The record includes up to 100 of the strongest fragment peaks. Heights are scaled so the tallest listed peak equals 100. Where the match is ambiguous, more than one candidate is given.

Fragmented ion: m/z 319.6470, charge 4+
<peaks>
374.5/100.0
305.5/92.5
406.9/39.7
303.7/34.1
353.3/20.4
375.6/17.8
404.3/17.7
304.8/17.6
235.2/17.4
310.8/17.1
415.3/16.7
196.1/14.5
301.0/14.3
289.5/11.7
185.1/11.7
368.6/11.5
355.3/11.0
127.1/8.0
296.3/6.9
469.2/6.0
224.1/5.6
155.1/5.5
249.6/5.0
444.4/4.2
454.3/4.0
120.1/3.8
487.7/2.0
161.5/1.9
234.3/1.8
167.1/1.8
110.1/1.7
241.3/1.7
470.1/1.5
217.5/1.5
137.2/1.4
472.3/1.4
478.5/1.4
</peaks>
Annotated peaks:
  185.1 y1
  469.2 y3
  235.2 y3++
  303.7 y4++
  444.4 y7++
  374.5 y9+++
  406.9 y10+++
  155.1 b2
  404.3 b8++
  127.1 a2
  120.1 Imm-F
  470.1 y3 iso1
Assignment: GPM[Oxidation]SHGSHFHR[Label:13C(6)15N(4)]
Certainty: 99%
Modified residues: oxidation on M3 and a heavy SILAC label on R11 | Formula: C47[13C]6H76N16[15N]4O15S | Share of listed intensity explained: 47% | Cleavages seen: 6 of 10 | From protein: Large ribosomal subunit protein uL3 (rplC, A6QJ92) | Species: Staphylococcus aureus | Measured neutral mass: 1274.559 Da

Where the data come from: The analysed material came from Staphylococcus aureus subsp. aureus str. Newman. Protease: trypsin. Expect fragment mass errors of up to 0.5 m/z.